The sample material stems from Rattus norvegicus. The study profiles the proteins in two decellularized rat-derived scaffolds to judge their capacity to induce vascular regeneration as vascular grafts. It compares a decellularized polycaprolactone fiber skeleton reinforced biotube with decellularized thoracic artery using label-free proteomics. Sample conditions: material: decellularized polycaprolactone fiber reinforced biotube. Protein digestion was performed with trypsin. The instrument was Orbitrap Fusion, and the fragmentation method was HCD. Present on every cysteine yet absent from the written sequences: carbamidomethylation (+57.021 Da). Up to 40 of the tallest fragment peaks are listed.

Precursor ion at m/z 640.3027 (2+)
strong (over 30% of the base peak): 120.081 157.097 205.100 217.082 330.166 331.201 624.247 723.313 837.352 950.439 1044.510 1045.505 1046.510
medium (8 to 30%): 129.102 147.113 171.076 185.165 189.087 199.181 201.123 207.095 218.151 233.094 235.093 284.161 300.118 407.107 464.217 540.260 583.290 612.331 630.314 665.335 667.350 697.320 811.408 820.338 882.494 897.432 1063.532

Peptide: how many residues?
Number of residues: 11.

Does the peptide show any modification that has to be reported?
None.

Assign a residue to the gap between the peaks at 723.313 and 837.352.
Here the gap is 114.039, a match for asparagine (N) with its residue mass of 114.043.

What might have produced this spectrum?
1. TDLLNVCMDAK | 0.99

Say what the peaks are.
129.102 → y1-H2O
147.113 → y1
189.087 → a2
201.123 → y2-NH3
217.082 → b2
218.151 → y2
330.166 → b3
407.107 → int CMD
464.217 → y4
540.260 → b5-NH3
624.247 → y5
723.313 → y6
820.338 → y7-NH3
837.352 → y7
950.439 → y8
1045.505 → y9-H2O
1046.510 → y9-NH3
1063.532 → y9

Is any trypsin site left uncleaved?
No missed cleavages.

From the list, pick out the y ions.
y1, y2, y4, y5, y6, y7, y8 and y9.